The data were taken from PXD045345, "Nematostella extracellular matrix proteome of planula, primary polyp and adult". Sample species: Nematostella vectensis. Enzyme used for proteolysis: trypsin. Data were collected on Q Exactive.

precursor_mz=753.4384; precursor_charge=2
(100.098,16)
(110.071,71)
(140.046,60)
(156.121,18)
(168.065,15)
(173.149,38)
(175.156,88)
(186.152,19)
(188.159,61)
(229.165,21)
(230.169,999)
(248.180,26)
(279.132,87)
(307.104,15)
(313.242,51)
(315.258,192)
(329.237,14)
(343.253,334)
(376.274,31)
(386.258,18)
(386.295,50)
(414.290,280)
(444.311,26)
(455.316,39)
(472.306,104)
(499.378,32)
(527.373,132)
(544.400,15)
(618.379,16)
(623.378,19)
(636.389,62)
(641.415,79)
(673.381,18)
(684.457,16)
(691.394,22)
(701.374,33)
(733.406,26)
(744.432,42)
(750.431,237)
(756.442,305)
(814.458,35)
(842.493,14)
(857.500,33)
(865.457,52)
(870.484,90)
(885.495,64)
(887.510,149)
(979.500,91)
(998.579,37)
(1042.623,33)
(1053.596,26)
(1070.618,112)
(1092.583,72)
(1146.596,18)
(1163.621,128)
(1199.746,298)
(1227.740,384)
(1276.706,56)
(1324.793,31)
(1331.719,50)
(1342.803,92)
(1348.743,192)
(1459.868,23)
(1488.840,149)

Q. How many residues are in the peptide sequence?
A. It has 9 residues.

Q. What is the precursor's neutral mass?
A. 1504.862 Da, obtained as 2 × (m/z − 1.00728).

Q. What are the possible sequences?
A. (+229.16)-LALNDNK(+229.16)PY, 0.99

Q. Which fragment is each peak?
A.
- 230.17: intact tag
- 279.13: y(2)
- 315.26: a(1)
- 343.25: b(1)
- 386.30: a(2)
- 414.29: b(2)
- 444.31: NK(+229.16)-CO internal
- 455.32: K(+229.16)P internal
- 472.31: NK(+229.16) internal
- 499.38: a(3)
- 527.37: b(3)
- 618.38: y(3)-H2O
- 636.39: y(3)
- 641.42: b(4)
- 701.37: NDNK(+229.16) internal
- 733.41: y(4)-NH3
- 744.43: precursor-H2O++
- 750.43: y(4)
- 756.44: b(5)
- 842.49: a(6)
- 865.46: y(5)
- 870.48: b(6)
- 979.50: y(6)
- 1092.58: y(7)
- 1146.60: y(8)-NH3
- 1163.62: y(8)
- 1199.75: a(7)
- 1227.74: b(7)
- 1324.79: b(8)

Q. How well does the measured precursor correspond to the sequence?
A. Theory gives m/z 753.4400; the error is then -2.2 ppm.

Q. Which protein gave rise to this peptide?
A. alkaline phosphatase (NEMVEDRAFT_v1g162264, A7RSL3), residues 415 to 423.

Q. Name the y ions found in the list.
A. y2, y3, y4, y5, y6, y7 and y8.

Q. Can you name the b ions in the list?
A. b1, b2, b3, b4, b5, b6, b7 and b8.